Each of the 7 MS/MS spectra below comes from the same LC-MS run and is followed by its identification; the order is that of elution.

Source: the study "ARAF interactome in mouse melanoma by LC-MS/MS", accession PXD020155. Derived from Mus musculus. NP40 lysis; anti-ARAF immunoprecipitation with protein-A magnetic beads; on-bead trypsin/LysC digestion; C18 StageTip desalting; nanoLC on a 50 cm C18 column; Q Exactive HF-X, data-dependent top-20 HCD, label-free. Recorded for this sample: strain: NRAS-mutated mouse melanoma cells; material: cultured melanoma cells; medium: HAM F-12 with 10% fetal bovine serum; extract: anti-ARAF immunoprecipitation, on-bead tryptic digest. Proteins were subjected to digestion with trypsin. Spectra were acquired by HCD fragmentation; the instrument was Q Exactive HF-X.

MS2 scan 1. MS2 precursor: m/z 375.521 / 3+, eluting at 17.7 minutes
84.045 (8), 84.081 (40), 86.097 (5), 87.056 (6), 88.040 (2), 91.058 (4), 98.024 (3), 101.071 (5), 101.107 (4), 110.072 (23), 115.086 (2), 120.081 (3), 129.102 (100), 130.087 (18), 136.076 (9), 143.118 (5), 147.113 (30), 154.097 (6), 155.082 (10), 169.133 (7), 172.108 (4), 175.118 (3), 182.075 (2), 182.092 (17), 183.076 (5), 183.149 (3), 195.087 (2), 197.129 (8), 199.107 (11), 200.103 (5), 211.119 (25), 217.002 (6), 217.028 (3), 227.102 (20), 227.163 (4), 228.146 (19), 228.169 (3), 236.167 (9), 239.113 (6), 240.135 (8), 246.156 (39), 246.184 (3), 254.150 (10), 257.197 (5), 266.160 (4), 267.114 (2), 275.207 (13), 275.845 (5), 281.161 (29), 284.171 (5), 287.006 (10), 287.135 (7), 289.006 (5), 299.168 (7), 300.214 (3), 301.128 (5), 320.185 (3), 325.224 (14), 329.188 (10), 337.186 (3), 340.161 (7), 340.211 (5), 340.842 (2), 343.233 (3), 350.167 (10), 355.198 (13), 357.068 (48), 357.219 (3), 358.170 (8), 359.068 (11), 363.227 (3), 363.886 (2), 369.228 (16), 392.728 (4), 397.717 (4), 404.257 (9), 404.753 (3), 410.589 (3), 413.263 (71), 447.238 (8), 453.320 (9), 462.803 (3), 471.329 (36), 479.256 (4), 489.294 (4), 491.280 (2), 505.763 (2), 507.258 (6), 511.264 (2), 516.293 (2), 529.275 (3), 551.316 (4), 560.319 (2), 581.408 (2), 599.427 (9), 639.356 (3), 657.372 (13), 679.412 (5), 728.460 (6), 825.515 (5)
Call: NDTHPIYHK [0.90]
Calculated mass: 1123.5411 Da; Observed mass: 1123.541 Da
Peak identities: y1 (147.113), y2 (284.171), y3 (447.238), y4 (560.319), y5 (657.372), y5++ (329.188), y6++ (397.717), y8++ (505.763), y1-H2O (129.102), y1-NH3 (130.087), y2-H2O (266.160), a1 (87.056), immonium K-NH3 (84.081), immonium L/I (86.097), immonium D (88.040), immonium K (101.107), immonium H (110.072), immonium Y (136.076)

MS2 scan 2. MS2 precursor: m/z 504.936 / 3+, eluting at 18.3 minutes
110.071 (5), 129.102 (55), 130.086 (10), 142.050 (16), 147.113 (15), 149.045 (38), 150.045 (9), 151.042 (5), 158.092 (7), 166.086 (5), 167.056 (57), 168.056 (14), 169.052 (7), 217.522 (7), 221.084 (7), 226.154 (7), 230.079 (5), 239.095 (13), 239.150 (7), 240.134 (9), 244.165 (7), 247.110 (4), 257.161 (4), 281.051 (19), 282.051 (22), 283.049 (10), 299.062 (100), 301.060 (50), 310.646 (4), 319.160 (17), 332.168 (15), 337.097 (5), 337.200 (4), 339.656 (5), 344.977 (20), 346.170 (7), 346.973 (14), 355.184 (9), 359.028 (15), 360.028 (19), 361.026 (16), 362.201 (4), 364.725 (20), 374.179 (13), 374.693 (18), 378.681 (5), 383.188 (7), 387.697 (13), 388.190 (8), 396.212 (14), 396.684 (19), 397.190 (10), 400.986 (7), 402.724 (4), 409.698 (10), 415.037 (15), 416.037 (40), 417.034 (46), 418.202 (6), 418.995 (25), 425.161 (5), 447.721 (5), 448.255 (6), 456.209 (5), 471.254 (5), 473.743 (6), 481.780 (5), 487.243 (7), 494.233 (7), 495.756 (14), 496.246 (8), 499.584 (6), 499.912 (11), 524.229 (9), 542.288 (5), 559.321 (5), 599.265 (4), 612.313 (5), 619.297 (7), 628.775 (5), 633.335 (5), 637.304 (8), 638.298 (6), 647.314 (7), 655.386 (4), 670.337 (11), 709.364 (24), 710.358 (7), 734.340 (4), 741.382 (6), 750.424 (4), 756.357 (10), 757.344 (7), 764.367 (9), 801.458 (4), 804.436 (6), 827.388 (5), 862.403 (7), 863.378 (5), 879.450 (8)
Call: KIRTSSMPEQAHK [0.90]
Calculated mass: 1511.7878 Da; Species: Mus musculus; Observed mass: 1511.786 Da
Peak identities: y1 (147.113), y5 (612.313), y6 (709.364), y6++ (355.184), b6++ (337.200), b7 (804.436), b7++ (402.724), y1-H2O (129.102), y1-NH3 (130.086), b6-H2O (655.386), immonium H (110.071)

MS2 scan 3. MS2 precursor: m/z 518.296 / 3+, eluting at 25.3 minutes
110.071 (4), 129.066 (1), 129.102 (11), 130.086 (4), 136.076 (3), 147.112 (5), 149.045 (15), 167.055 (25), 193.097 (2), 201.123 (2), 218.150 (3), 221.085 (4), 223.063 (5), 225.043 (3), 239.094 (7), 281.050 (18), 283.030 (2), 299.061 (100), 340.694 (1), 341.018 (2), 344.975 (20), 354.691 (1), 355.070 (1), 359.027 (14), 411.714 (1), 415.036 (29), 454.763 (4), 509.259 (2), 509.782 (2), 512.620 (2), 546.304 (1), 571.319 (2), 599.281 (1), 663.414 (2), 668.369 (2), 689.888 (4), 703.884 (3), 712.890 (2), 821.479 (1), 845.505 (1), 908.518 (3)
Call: SRVVEHNIRIMAK [0.90]
Calculated mass: 1551.8668 Da; Species: Mus musculus; Observed mass: 1551.866 Da
Peak identities: y1 (147.112), y2 (218.150), y7 (845.505), b5 (571.319), b6++ (354.691), b7++ (411.714), b9++ (546.304), b11++ (668.369), b12++ (703.884), y1-H2O (129.102), y1-NH3 (130.086), y2-NH3 (201.123), precursor-NH3+++ (512.620), immonium H (110.071)

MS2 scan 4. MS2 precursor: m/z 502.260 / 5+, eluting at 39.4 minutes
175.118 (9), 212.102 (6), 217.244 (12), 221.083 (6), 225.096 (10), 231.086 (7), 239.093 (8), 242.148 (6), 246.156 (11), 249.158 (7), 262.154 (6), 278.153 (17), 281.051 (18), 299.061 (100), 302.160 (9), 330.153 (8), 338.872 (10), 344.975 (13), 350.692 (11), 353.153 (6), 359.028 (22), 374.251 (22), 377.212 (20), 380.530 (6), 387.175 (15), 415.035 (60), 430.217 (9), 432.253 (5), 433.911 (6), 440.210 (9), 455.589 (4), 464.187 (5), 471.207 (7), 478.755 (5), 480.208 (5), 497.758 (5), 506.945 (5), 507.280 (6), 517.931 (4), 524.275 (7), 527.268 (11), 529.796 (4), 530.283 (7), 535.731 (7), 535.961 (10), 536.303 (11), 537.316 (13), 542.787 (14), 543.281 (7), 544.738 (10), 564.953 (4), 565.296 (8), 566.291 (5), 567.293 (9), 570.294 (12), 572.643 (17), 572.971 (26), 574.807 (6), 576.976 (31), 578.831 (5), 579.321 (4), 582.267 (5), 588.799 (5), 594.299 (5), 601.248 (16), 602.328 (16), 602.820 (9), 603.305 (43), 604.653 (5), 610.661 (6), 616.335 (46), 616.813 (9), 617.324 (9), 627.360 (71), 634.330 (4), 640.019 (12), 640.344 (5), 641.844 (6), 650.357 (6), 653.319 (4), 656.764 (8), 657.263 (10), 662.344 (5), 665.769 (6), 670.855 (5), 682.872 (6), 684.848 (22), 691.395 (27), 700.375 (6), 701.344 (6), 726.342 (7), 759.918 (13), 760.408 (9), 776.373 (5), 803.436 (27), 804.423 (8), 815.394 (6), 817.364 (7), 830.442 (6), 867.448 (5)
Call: RNPRPATYQFHPNLDYYKAR [0.99]
Calculated mass: 2506.2618 Da; Species: Mus musculus; Observed mass: 2506.264 Da
Peak identities: y1 (175.118), y2 (246.156), y3 (374.251), y4 (537.316), y5 (700.375), y5++ (350.692), y6 (815.394), y9++ (570.294), y9+++ (380.530), y12+++ (517.931), b8++ (478.755), b9++ (542.787), b11++ (684.848), b13+++ (527.268), b14+++ (564.953), b15+++ (603.305), b4-NH3 (507.280)

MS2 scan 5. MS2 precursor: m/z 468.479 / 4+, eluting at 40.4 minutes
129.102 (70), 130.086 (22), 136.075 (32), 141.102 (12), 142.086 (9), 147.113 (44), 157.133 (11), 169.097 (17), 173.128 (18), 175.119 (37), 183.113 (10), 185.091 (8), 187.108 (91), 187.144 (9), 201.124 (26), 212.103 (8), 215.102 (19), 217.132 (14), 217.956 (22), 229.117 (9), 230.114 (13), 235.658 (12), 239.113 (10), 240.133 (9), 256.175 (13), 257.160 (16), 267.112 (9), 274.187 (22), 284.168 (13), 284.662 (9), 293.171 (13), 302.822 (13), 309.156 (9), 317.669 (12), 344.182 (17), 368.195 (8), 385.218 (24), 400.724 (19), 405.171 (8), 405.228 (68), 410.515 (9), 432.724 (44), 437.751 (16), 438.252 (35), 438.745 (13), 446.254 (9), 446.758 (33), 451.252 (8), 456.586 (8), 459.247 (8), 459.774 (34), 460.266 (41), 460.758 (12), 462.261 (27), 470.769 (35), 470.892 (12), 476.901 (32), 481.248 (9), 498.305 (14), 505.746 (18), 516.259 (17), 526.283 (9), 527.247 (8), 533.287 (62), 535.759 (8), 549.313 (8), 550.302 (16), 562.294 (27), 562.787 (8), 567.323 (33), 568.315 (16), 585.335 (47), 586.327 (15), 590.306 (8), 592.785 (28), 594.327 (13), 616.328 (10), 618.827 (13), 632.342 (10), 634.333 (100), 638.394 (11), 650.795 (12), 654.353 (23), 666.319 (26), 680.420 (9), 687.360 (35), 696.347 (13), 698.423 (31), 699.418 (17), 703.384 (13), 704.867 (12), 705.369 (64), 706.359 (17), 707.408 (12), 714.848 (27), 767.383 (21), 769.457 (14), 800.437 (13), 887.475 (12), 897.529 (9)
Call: DVLDPFNDEEKERHK [0.99]
Calculated mass: 1869.8857 Da; Species: Mus musculus; Observed mass: 1869.887 Da
Peak identities: y1 (147.113), y2 (284.168), y8++ (535.759), y9++ (592.785), y10++ (666.319), y11++ (714.848), y11+++ (476.901), b2 (215.102), y1-H2O (129.102), y1-NH3 (130.086), y8-NH3++ (527.247), a2 (187.108)
Likely interfering peptide: KQQISLATQMVR, charge 3, m/z 468.27; its peaks: y1 (175.119), b2 (257.160), y2 (274.187), b3 (385.218), y3 (405.228), b4 (498.305), y4 (533.287), b5 (585.335), y5 (634.333), y6 (705.369), b7 (769.457)

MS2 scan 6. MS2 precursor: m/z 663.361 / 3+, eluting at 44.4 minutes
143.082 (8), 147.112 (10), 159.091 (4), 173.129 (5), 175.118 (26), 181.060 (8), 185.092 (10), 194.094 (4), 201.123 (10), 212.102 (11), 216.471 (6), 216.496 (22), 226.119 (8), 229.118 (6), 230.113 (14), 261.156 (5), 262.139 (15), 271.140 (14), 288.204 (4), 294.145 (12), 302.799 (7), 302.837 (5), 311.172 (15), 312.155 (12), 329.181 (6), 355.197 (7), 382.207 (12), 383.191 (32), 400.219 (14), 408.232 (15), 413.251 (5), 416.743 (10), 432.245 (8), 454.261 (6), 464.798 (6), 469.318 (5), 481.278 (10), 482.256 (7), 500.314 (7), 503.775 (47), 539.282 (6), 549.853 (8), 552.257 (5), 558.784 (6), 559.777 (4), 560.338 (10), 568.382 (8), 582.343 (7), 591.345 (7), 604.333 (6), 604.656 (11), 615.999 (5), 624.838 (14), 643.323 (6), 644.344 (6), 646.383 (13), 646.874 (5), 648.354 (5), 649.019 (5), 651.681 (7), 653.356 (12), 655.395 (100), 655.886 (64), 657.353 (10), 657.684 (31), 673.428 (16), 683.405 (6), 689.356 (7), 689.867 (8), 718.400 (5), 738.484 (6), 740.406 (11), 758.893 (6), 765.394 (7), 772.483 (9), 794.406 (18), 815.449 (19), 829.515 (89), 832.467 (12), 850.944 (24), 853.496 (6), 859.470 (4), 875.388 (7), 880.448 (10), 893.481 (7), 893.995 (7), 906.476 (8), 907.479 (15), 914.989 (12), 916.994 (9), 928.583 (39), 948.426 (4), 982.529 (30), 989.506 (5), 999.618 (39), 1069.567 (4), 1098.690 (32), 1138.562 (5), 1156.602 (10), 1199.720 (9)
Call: AAQLAREIESSPQYRLR [0.99]
Calculated mass: 1987.0599 Da; Species: Mus musculus; Observed mass: 1987.061 Da
Peak identities: y1 (175.118), y2 (288.204), y6 (832.467), y6++ (416.743), y8++ (503.775), y10++ (624.838), y11++ (689.356), y14++ (859.470), y15+++ (615.999), b2 (143.082), b3 (271.140), b7 (740.406), b8 (853.496), b9 (982.529), b10 (1069.567), b11 (1156.602), b15++ (850.944), b16++ (907.479), y5-NH3 (718.400), y6-NH3 (815.449), y6-NH3++ (408.232), y8-NH3 (989.506), y9-NH3++ (559.777), y12-NH3++ (758.893), y13-NH3++ (794.406), y15-NH3++ (914.989), precursor-H2O+++ (657.353), precursor-NH3+++ (657.684)

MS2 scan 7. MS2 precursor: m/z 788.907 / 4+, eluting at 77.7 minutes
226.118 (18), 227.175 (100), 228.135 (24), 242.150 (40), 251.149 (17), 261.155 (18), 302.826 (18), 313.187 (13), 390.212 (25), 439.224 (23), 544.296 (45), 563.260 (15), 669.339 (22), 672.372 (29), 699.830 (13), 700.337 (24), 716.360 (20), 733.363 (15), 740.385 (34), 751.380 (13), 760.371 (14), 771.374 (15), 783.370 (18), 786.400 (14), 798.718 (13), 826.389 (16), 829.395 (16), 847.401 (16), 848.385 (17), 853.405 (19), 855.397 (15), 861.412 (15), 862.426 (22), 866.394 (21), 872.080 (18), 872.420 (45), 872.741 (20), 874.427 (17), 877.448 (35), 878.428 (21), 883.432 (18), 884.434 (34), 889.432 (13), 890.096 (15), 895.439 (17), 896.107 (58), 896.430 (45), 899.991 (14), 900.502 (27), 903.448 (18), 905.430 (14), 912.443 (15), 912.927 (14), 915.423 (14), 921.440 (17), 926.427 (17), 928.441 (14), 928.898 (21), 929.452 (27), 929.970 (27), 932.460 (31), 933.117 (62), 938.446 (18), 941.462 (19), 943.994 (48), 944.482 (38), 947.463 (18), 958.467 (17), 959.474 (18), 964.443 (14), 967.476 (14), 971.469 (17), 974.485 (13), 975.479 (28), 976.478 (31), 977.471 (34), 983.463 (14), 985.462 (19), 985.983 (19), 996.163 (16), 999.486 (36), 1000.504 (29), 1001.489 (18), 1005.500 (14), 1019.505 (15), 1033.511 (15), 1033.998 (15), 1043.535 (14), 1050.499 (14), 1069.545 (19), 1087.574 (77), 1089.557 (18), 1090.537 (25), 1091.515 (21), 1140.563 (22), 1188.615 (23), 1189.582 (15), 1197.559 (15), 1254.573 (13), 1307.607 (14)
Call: LLIQAGYDVNIKDYDGWTPLHAAAHWGK [0.99]
Calculated mass: 3151.5880 Da; Species: Mus musculus; Observed mass: 3151.599 Da
Peak identities: y3 (390.212), y6 (669.339), y7 (740.385), y8 (877.448), y8++ (439.224), y10++ (544.296), y11 (1188.615), y13++ (716.360), y15++ (855.397), y16++ (912.927), y19++ (1090.537), y20+++ (760.371), y21+++ (798.718), y23++ (1307.607), y23+++ (872.080), y25+++ (938.446), b2 (227.175), b10 (1087.574), b18++ (1033.511), b17-NH3++ (974.485), internal IQA (313.187), y23+++ 13C (872.420)